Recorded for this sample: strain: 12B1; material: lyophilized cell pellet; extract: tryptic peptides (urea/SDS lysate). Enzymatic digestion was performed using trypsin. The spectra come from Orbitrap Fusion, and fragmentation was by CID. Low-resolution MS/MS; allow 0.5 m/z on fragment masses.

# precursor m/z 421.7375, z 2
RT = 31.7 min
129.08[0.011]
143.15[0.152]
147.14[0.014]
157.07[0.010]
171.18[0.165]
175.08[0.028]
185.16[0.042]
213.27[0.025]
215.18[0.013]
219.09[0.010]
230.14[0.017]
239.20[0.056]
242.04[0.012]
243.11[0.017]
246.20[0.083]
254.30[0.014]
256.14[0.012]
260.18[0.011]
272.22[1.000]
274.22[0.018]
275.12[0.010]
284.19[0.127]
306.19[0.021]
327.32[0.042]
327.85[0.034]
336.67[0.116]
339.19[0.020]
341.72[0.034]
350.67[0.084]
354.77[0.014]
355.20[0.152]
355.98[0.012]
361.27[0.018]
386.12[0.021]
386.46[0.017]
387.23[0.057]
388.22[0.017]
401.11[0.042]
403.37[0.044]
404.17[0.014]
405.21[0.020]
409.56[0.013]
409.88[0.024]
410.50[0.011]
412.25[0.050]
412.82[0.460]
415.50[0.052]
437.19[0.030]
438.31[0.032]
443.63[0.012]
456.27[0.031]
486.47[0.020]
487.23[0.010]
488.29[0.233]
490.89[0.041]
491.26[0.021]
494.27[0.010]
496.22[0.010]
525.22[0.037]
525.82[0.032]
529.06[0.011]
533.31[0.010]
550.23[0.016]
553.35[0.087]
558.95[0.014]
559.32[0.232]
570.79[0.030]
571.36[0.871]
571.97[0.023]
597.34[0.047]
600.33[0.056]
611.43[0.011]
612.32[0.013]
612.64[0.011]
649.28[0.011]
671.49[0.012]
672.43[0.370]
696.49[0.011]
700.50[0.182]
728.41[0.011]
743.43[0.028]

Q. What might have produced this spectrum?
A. VALATDPR 0.99

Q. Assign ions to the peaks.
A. 175.08 is y1, 272.22 is y2, 387.23 is y3, 488.29 is y4, 559.32 is y5, 672.43 is y6, 336.67 is y6 2+, 743.43 is y7, 171.18 is b2, 284.19 is b3, 355.20 is b4, 456.27 is b5, 571.36 is b6, 438.31 is b5-H2O, 553.35 is b6-H2O, 143.15 is a2, 327.32 is a4, 412.82 is p-H2O 2+, 388.22 is y3 iso1

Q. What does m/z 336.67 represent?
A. The ion at m/z 336.67 is y6 2+, corresponding to the last 6 residues (LATDPR), charge 2+.

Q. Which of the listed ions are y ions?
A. y1, y2, y3, y4, y5, y6 and y7.

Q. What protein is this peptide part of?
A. 3-methyl-2-oxobutanoate dehydrogenase (2-methylpropanoyl-transferring) (AB1Y20_023731, A0AB34JGP8), residues 41 to 48.

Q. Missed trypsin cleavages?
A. There are none.